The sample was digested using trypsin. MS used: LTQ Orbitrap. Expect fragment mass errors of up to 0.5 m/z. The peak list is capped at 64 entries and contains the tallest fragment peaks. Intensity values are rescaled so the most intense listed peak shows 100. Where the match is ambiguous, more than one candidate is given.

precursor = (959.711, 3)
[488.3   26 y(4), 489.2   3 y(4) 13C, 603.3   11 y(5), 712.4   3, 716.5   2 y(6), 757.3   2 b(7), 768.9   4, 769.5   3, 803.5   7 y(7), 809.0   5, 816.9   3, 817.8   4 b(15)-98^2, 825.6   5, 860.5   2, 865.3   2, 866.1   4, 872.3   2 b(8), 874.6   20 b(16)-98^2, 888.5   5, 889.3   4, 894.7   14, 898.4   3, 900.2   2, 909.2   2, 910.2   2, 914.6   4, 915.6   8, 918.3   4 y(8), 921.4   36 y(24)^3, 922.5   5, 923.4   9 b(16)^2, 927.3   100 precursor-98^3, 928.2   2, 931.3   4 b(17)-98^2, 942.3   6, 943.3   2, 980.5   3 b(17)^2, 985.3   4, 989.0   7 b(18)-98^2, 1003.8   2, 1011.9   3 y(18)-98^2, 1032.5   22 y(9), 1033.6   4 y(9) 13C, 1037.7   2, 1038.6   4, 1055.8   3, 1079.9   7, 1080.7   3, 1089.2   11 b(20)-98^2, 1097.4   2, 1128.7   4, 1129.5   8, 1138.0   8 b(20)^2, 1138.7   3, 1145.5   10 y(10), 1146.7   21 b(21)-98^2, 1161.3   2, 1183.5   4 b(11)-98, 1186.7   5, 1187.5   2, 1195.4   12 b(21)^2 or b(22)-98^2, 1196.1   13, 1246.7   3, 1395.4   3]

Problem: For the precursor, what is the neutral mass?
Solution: From (m/z − 1.00728) × 3 we get 2876.111 Da.

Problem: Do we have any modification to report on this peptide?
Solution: Yes, phosphorylation on S10 and phosphorylation on S14.

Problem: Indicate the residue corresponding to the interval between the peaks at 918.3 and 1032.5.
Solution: The residue mass of asparagine (N) is 114.0, which matches the gap of 114.2.

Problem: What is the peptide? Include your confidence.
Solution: NGHGDFEDLS(+79.97)ENGS(+79.97)IINDSLDPTDR (99%)

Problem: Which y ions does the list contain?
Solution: y4, y5, y6, y7, y8, y9, y10 and y24.

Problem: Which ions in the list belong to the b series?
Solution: b7, b8, b16, b17 and b20.

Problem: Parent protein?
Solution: Guanine nucleotide exchange factor SPIKE 1 (SPK1, Q8SAB7), residues 373 to 397; it is shared, with other genes numbering 3.

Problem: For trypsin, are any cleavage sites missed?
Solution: Zero.